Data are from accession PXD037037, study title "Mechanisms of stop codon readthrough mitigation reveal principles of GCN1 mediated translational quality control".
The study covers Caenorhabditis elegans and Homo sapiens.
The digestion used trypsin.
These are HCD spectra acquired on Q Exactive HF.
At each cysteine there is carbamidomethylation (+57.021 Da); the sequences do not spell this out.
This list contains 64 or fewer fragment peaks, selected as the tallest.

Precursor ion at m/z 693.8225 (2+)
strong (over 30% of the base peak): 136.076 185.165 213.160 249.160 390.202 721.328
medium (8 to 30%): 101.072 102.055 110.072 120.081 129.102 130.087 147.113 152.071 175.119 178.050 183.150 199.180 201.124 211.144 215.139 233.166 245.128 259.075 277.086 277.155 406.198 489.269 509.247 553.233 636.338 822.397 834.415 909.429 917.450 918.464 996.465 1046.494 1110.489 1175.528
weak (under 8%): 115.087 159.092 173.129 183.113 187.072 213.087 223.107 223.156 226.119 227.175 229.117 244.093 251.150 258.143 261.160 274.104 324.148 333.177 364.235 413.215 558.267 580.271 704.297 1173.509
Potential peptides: {"YIEM(ox)IPDNGRY": "secure"}
Modified residues: oxidation on M4
Formula: C61H91N15O20S
Calculated mass: 1385.6286 Da
Bonds covered: 5 of 10
Protein: RRM domain-containing protein (hrpf-1, Q9BIB7)
Position in protein: 539-549
Fragment annotation: 509.247: y4; 721.328: y6; 834.415: y7; 1110.489: y9; 277.155: b2; 406.198: b3; 553.233: b4; 704.297: y6-NH3; 917.450: y8-CH4SO; 1046.494: y9-CH4SO; 249.160: a2; 102.055: immonium E; 136.076: immonium Y